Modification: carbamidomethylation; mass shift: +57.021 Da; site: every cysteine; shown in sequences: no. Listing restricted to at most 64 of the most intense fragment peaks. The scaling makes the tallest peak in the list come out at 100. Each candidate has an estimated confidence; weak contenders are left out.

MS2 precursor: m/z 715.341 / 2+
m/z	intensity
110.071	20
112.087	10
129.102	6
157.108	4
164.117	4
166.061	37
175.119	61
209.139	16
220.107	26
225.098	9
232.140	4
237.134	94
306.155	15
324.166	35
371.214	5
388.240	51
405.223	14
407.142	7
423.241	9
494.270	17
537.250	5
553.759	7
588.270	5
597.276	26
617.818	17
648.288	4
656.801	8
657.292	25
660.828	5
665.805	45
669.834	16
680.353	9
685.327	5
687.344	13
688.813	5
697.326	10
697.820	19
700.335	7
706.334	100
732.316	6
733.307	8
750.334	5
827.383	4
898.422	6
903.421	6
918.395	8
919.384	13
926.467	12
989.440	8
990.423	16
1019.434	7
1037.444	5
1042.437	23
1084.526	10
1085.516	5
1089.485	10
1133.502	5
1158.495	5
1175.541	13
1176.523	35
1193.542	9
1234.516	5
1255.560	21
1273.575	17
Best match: VHSVAWSCDGRR
Estimated confidence: high
Mods: only the fixed ones
Calculated mass: 1428.6681 Da
Source protein: THO complex subunit 3 (Thoc3, Q8VE80)
Precursor neutral mass: 1428.667 Da
Labelled peaks: 110.071 (H immonium), 112.087 (R-NH3 immonium), 157.108 (y1-H2O), 175.119 (y1), 209.139 (a2), 225.098 (HS internal), 237.134 (b2), 306.155 (b3-H2O), 324.166 (b3), 371.214 (y3-NH3), 388.240 (y3), 405.223 (b4-H2O), 494.270 (b5), 553.759 (y9 2+), 588.270 (y10-H2O 2+), 597.276 (y10 2+), 656.801 (y11-H2O 2+), 657.292 (y11-NH3 2+), 665.805 (y11 2+), 680.353 (b6), 706.334 (p-H2O 2+), 732.316 (y6-H2O), 733.307 (y6-NH3), 750.334 (y6), 918.395 (y7-H2O), 919.384 (y7-NH3), 989.440 (y8-H2O), 990.423 (y8-NH3), 1042.437 (b9), 1089.485 (y9-NH3), 1175.541 (y10-H2O), 1176.523 (y10-NH3), 1193.542 (y10), 1255.560 (b11)

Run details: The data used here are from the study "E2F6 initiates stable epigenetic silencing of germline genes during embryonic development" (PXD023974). In terms of species, the sample is from Mus musculus. Sample conditions: strain: E14TG2a embryonic stem cells; material: nuclear extract; genotype: 3xHA-E2F6 expressing; treatment: anti-HA immunoprecipitation. Instrument = Q Exactive Plus.